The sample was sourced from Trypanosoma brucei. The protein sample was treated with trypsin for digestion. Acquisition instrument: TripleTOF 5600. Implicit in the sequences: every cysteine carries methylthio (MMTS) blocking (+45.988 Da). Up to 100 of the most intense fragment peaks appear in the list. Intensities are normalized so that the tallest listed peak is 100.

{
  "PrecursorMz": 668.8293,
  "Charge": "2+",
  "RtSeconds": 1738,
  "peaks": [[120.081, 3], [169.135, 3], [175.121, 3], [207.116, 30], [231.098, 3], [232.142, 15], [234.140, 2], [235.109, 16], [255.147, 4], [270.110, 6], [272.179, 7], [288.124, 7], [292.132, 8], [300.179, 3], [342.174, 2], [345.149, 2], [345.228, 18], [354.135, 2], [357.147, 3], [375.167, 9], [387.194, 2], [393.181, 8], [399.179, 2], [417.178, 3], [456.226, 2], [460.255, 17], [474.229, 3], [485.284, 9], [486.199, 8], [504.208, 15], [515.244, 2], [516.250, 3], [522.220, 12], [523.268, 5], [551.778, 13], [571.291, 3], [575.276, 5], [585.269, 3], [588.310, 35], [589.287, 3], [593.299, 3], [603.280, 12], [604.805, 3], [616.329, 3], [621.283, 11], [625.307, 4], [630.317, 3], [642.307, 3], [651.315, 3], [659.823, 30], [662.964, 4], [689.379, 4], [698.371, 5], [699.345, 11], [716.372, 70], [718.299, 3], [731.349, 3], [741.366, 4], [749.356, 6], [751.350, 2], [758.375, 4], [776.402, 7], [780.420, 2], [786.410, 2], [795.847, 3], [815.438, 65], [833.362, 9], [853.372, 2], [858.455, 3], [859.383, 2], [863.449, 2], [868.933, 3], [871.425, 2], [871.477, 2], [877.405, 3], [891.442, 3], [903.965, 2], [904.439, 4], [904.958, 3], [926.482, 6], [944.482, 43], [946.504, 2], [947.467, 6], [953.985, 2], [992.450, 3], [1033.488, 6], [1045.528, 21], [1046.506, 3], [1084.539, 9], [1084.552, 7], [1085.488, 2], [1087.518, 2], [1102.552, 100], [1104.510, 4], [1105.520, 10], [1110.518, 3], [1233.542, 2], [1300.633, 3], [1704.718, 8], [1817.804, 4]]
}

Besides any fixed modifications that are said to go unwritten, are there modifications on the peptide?
No, none to report.

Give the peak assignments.
175.121 -> y(1)+ | 232.142 -> y(2)+ | 345.228 -> y(3)+ | 460.255 -> y(4)+ | 588.310 -> y(5)+ | 716.372 -> y(6)+ | 815.438 -> y(7)+ | 944.482 -> y(8)+ | 1045.528 -> y(9)+ | 523.268 -> y(9)++ | 1102.552 -> y(10)+ | 551.778 -> y(10)++ | 625.307 -> y(11)++ | 235.109 -> b(2)+ | 292.132 -> b(3)+ | 393.181 -> b(4)+ | 522.220 -> b(5)+ | 621.283 -> b(6)+ | 749.356 -> b(7)+ | 877.405 -> b(8)+ | 992.450 -> b(9)+ | 1105.520 -> b(10)+ | 571.291 -> y(5)-NH3+ | 698.371 -> y(6)-H2O+ | 699.345 -> y(6)-NH3+ | 926.482 -> y(8)-H2O+ | 1084.539 -> y(10)-H2O+ | 375.167 -> b(4)-H2O+ | 504.208 -> b(5)-H2O+ | 603.280 -> b(6)-H2O+ | 731.349 -> b(7)-H2O+ | 859.383 -> b(8)-H2O+ | 1087.518 -> b(10)-H2O+ | 207.116 -> a(2)+ | 593.299 -> a(6)+ | 659.823 -> parent-H2O++ | 231.098 -> int. TE | 270.110 -> int. GTE-H2O | 288.124 -> int. GTE | 387.194 -> int. GTEV | 120.081 -> immonium F

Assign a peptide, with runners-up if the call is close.
SFGTEVQQDIGR (prob. 99%)
Apparently also in the isolation window: WLNDNQEASLDEYNHR, 3+, precursor 668.64. Ions: 589.287 -> y(4)+ | 833.362 -> y(6)+ | 1104.510 -> y(9)+ | 1233.542 -> y(10)+ | 1704.718 -> y(14)+ | 1817.804 -> y(15)+